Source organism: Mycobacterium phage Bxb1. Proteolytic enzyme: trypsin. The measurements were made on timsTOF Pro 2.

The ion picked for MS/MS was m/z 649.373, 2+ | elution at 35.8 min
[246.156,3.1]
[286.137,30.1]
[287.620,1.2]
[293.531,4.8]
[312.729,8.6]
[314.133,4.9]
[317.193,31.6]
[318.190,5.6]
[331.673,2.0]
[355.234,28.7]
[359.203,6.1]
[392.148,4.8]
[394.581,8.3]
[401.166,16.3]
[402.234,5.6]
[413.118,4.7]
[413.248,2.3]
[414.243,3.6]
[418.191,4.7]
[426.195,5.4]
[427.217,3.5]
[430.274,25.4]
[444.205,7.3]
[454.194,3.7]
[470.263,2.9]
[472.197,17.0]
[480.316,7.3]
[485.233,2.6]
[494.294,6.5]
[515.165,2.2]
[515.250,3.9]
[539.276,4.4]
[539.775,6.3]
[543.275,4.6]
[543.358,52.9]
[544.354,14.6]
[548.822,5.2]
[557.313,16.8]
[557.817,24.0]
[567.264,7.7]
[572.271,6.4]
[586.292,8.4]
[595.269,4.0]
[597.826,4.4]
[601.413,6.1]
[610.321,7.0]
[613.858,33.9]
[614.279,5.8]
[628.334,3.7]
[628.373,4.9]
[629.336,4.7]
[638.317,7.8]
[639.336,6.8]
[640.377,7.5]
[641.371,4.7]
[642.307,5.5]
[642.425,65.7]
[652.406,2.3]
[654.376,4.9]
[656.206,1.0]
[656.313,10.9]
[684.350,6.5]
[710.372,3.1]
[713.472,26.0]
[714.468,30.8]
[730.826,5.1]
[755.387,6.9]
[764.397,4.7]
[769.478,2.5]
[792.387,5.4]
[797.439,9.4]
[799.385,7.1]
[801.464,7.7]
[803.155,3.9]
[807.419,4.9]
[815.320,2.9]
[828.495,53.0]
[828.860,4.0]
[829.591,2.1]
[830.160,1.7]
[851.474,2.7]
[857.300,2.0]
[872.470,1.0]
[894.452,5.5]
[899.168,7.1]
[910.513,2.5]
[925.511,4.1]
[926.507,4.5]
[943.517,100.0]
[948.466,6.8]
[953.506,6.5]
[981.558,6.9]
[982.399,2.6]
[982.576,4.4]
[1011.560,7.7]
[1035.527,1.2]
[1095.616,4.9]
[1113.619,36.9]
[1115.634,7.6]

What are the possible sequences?
1. ALK[Acetyl]DDAVLIAAR | 0.99

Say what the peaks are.
y2	246.156
K[Acetyl]D internal	286.137
y3	317.193
b3	355.234
K[Acetyl]DD internal	401.166
y4-17	413.248
y4	430.274
b4	470.263
y5	543.358
y10(2+)	557.313
y11(2+)	613.858
b6-18	638.317
prec-18(2+)	640.377
y6	642.425
b6	656.313
y7	713.472
b7	755.387
y8	828.495
y9-18	925.511
y9-17	926.507
y9	943.517
b9	981.558
y10-18	1095.616
y10	1113.619

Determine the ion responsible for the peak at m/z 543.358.
The m/z 543.358 peak is y5, meaning the last 5 residues (LIAAR), charge 1+.

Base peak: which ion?
What appears at m/z 943.517 is y9, namely the last 9 residues (DDAVLIAAR), charge 1+.

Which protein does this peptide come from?
Major tail protein (19, Q9B0A2), residues 2 to 13.

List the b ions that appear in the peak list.
b3, b4, b6, b7 and b9.